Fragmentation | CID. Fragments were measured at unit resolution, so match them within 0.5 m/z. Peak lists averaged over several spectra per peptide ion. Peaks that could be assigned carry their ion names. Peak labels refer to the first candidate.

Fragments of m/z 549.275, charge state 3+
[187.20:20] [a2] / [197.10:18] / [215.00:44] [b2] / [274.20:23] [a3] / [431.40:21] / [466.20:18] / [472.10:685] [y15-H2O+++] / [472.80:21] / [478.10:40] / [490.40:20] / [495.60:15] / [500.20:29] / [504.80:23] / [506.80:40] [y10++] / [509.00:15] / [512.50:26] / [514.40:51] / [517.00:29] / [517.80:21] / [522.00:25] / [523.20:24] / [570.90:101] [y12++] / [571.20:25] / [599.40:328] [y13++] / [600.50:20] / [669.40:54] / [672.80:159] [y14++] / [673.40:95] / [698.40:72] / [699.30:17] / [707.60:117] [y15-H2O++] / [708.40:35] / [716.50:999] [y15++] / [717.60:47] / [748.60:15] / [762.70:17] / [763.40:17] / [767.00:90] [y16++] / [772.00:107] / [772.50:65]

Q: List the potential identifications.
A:
#1 LTSFGGAGGQHC[Carbamidomethyl]AAIAK (high, 99%)

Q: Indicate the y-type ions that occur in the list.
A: y10, y12, y13, y14, y15 and y16.

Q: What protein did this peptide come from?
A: Uncharacterized protein C11D3.15 (SPAC11D3.15, Q10094), residues 495 to 511.

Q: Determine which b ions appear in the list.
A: b2.

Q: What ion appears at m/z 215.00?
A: Identity of m/z 215.00: b2 - the first 2 residues (LT), charge 1+.